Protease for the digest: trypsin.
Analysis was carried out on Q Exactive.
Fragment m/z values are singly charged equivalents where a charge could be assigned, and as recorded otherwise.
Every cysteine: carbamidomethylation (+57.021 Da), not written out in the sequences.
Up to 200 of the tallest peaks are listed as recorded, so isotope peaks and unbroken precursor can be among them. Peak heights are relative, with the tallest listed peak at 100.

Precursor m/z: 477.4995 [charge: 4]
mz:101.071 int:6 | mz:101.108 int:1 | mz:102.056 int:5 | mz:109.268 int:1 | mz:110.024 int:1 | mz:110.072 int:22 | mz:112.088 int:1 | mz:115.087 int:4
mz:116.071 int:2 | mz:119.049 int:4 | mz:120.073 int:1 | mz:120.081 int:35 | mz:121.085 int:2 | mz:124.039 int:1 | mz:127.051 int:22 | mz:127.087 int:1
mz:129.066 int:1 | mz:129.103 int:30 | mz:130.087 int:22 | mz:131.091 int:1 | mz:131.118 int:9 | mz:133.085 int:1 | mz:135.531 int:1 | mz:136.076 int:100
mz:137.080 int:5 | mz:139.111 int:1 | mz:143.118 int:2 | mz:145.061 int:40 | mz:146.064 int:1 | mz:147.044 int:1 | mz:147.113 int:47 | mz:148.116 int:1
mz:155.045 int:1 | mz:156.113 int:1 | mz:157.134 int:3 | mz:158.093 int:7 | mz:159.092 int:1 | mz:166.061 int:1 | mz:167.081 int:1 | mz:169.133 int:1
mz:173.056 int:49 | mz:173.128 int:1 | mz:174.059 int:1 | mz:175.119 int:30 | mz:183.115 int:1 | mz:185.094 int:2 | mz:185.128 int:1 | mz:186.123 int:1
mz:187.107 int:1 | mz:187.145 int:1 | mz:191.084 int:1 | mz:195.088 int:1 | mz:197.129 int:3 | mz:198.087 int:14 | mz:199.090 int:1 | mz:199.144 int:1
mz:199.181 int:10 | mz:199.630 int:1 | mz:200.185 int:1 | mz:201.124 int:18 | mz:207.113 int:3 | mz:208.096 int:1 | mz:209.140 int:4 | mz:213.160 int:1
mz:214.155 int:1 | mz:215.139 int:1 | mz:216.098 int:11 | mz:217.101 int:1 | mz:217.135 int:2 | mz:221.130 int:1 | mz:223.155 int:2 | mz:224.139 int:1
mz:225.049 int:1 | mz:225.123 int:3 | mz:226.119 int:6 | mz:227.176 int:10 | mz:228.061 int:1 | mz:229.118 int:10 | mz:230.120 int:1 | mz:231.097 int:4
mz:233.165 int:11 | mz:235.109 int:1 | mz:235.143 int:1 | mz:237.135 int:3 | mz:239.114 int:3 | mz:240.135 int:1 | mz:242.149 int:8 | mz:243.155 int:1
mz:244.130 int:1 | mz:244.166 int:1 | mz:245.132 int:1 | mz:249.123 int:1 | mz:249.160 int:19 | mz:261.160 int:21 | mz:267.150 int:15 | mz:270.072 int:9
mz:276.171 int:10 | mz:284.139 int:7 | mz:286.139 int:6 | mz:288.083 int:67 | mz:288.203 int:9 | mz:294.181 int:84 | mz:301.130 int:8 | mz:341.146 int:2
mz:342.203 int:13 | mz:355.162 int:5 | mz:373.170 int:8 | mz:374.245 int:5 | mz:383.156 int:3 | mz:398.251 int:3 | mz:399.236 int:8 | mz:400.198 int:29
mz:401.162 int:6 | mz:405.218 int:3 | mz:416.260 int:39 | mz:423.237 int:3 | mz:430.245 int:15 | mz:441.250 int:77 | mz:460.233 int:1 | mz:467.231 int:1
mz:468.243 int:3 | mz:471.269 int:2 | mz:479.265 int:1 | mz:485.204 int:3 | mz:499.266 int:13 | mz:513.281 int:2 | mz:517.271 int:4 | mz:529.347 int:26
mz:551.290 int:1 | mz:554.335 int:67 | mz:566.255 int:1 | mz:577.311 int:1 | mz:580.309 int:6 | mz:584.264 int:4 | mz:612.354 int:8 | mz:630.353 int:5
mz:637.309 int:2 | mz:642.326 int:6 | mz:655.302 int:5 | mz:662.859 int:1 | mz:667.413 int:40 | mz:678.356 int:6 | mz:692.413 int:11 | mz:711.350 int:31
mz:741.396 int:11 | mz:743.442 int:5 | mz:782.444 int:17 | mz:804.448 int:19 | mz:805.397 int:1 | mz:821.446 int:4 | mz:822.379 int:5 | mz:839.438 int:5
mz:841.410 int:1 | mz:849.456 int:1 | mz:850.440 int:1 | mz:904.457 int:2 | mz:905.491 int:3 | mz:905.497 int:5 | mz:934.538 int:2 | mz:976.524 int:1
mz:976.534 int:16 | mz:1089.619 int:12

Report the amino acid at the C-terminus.
Arginine (R).

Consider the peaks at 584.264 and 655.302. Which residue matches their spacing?
The two peaks differ by 71.038; this matches alanine (A), residue mass 71.037.

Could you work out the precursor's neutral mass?
That works out to 1905.969 Da: (m/z − 1.00728) × 4.

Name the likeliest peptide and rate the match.
DPQSGVAYLATHLHLER
How sure: almost certain

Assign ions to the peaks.
101.07 imm(Q) | 102.06 imm(E) | 110.07 imm(H) | 112.09 imm(R-NH3) | 136.08 imm(Y) | 137.08 imm(Y) isotope | 158.09 y1-NH3 | 175.12 y1 | 185.09 a2 | 341.15 b3 | 399.24 y3-H2O | 485.20 b5 | 566.26 b6-H2O | 584.26 b6 | 655.30 b7 | 804.45 y6 | 839.44 y15-NH3^2+ | 905.50 y7 | 976.53 y8 | 1089.62 y9